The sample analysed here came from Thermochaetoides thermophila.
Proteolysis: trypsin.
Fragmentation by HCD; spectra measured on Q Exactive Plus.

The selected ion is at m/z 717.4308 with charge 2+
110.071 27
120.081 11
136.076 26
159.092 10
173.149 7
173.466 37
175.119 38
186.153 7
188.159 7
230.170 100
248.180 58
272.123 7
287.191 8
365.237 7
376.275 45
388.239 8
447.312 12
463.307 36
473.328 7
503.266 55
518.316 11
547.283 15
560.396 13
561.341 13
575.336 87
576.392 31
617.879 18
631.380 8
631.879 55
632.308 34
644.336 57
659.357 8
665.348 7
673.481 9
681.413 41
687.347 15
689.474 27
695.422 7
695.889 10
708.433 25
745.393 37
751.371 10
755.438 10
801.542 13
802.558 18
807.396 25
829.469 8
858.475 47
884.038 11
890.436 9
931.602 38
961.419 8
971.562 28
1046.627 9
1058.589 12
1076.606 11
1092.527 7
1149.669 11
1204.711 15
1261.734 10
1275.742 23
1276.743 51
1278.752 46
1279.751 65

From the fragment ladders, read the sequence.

The precursor, m/z 717.4308 with charge state 2+, has neutral mass 1432.847 Da.

With water plus a proton (19.018) as the starting point, the y ladder from the C-terminus reads:
y1 376.275: +357.257 = K(+229.16)
y2 463.307: +87.032 = S
y3 576.392: +113.085 = L/I
y4 689.474: +113.082 = L/I
y5 802.558: +113.084 = L/I
y6 931.602: +129.044 = E
y7 1046.627: +115.025 = D
From the last y ion to the intact peptide (MH+): 387.23 = a mass that would fit A + S, or G + T, after taking off the terminal +229.16

b ladder, starting at 1.007 for a proton, read from the N-terminus:
b1 287.191: +286.184 = G with the terminal +229.16
b2 388.239: +101.048 = T
b3 503.266: +115.027 = D
b4 632.308: +129.042 = E
b5 745.393: +113.085 = L/I
b6 858.475: +113.082 = L/I
b7 971.562: +113.087 = L/I
b8 1058.589: +87.027 = S
Step from the last b ion to MH+ less water: 357.25 = K(+229.16)

Sequence matched: (tmt)-GTDEILLSK(tmt) (theoretical mass 1432.854 Da). The steps do not tell L from I, so the letters chosen there are not shown by the ladders.

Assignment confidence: 99%
Fragment annotation: 230.17 cleaved tag; 287.19 b1+; 376.28 y1+; 388.24 b2+; 463.31 y2+; 503.27 b3+; 576.39 y3+; 632.31 b4+; 689.47 y4+; 708.43 prec-H2O++; 745.39 b5+; 802.56 y5+; 858.48 b6+; 931.60 y6+; 971.56 b7+; 1046.63 y7+; 1058.59 b8+
Apparently also in the isolation window: (tmt)-K(tmt)DLYGNIVM(ox)SGGTTM(ox)YPGLSDR (4+, m/z 717.12): 175.12 y1+; 547.28 y5+; 644.34 y6+; 807.40 y7+; 1149.67 b6+